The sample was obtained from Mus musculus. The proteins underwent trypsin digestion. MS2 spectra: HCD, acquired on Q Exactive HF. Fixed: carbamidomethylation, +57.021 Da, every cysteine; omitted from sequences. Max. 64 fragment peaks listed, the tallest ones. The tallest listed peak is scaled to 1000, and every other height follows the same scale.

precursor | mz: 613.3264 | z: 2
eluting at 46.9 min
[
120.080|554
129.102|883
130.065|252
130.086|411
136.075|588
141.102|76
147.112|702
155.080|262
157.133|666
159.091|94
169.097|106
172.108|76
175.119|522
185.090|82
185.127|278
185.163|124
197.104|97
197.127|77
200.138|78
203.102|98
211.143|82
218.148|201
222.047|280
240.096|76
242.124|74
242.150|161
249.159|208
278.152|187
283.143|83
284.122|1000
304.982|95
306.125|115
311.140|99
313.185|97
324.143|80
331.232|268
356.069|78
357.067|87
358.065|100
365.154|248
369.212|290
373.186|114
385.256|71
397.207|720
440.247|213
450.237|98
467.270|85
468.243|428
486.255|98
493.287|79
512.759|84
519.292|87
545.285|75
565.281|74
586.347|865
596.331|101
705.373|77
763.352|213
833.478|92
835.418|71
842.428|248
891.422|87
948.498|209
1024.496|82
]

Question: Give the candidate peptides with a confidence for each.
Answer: ALQAHWQLMK
Probability correct: 0.99

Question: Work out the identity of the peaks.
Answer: {"129.102": "y1-H2O", "130.086": "y1-NH3", "147.112": "y1", "157.133": "a2", "159.091": "imm. W", "185.127": "b2", "278.152": "y2", "313.185": "b3", "373.186": "int. QLM", "519.292": "y4", "565.281": "int. HWQL", "705.373": "y5", "835.418": "b7", "842.428": "y6", "948.498": "b8", "1024.496": "y8-NH3"}

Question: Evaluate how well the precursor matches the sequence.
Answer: That is an error of -4.5 ppm, since the calculated m/z is 613.3292.

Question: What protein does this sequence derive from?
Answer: Microspherule protein 1 (Mcrs1, Q99L90), residues 250 to 259.

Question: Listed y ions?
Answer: y1, y2, y4, y5 and y6.

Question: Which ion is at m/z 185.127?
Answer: m/z 185.127 = b2; the first 2 residues (AL), charge 1+.